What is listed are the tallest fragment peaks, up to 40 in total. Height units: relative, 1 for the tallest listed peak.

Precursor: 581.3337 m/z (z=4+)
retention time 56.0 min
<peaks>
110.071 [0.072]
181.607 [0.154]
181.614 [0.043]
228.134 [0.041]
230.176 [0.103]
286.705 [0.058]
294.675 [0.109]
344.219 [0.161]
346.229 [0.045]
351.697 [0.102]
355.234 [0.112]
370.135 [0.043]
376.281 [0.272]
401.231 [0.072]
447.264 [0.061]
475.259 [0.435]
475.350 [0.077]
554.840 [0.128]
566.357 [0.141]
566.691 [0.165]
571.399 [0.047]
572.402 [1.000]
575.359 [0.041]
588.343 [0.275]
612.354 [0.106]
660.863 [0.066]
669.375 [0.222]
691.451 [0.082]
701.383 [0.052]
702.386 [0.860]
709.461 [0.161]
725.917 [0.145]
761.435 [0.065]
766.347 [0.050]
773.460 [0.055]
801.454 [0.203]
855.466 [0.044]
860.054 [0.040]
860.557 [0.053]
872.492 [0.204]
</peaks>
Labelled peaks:
110.071: imm. H
228.134: internal IN
286.705: y3²⁺
344.219: b1
355.234: y4²⁺
376.281: y1
447.264: a2
475.259: b2
475.350: y2
554.840: y8²⁺
572.402: y3
588.343: b3
612.354: y9²⁺
660.863: y10-NH3²⁺
669.375: y10²⁺
691.451: y4-H2O
702.386: b4
709.461: y4
725.917: y11²⁺
761.435: y12²⁺
773.460: a5
801.454: b5
855.466: b6-NH3
872.492: b6
Suggested sequence: [+229.1629]-NMINVALNN[+0.9840]GTLQHPVK[+229.1629]
Confidence: 0.95
Alternatives: nothing close
Modified residues: a TMT 6/10/11-plex tag on the N-terminus, deamidation on N9 and a TMT 6/10/11-plex tag on K17 | Formula: C96[13C]8H174N26[15N]2O29S | Monoisotopic mass: 2321.2931 Da | Precursor error: +5.4 ppm | Cleavages seen: 13 of 16 | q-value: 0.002 | From protein: Small ribosomal subunit protein uS5 (rpsE, P0A7W3) | Protein's organism: Escherichia coli | Precursor neutral mass: 2321.306 Da

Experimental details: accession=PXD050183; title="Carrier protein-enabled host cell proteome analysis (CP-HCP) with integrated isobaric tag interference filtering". The sample analysed here came from Escherichia coli. Experimental condition: strain: DH5-alpha; material: cell lysate digest; medium: LB broth. The digest was prepared with trypsin. Spectra from Orbitrap Fusion, fragmentation method HCD.